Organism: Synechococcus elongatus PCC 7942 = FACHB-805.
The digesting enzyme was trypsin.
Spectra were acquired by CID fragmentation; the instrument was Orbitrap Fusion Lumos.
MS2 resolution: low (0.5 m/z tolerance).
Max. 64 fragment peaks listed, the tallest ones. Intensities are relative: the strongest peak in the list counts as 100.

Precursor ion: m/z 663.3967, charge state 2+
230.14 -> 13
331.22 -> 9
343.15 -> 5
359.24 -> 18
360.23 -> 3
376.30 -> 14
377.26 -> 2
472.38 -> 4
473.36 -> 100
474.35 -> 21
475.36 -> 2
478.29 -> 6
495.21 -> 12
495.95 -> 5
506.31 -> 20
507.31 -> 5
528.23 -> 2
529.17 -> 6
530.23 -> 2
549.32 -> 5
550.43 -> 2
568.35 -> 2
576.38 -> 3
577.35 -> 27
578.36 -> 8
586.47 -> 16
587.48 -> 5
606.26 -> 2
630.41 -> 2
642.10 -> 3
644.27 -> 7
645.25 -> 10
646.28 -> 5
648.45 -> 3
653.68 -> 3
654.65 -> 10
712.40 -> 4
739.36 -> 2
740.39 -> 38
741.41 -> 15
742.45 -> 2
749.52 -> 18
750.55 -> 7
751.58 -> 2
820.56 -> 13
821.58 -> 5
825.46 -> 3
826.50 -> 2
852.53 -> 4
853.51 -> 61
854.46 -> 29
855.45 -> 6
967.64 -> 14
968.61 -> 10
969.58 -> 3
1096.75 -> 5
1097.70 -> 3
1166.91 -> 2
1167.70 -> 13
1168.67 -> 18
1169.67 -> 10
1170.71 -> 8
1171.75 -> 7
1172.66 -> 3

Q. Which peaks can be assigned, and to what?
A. 376.30 is y1; 473.36 is y2; 586.47 is y3; 749.52 is y4; 820.56 is y5; 967.64 is y6; 359.24 is b1; 506.31 is b2; 577.35 is b3; 740.39 is b4; 853.51 is b5; 568.35 is y3-H2O; 331.22 is a1; 478.29 is a2; 549.32 is a3; 712.40 is a4; 825.46 is a5; 654.65 is prec-H2O^2; 360.23 is b1 M+1; 377.26 is y1 M+1; 474.35 is y2 M+1; 507.31 is b2 M+1; 578.36 is b3 M+1; 587.48 is y3 M+1; 741.41 is b4 M+1; 750.55 is y4 M+1; 821.58 is y5 M+1; 854.46 is b5 M+1; 968.61 is y6 M+1

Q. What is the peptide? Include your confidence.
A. (tmt)-EFAYLPK(tmt), probability 99%